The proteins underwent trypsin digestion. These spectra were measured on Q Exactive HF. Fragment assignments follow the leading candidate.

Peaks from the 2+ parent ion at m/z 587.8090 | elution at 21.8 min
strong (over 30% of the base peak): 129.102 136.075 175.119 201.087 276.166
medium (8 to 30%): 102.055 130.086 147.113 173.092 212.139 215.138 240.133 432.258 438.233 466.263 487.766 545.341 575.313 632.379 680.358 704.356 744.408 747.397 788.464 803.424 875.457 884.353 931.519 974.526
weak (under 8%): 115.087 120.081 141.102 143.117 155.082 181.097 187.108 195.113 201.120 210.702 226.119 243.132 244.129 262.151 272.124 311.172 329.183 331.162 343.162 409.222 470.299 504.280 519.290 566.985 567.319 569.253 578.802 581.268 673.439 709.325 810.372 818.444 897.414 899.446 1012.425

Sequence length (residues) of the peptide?
The peptide has 11 residues.

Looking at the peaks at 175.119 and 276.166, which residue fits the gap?
Measured gap 101.047 versus residue mass 101.048: a match to threonine (T).

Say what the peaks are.
173.092: a2+ | 175.119: y1+ | 201.087: b2+ | 276.166: y2+ | 343.162: VGAD internal | 438.233: y8++ | 487.766: y9++ | 519.290: y4+ | 578.802: parent-H2O++ | 747.397: y6+ | 875.457: y8+ | 899.446: b9+ | 974.526: y9+

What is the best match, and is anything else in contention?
{"AQ[+0.9840]VGADIKDTR": "98%"}

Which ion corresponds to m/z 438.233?
The peak at m/z 438.233 is the ion y8++, which here means the last 8 residues (GADIKDTR), charge 2+.

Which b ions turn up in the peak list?
b2 and b9.

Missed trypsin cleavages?
No cut occurred after K8, so the count is 1.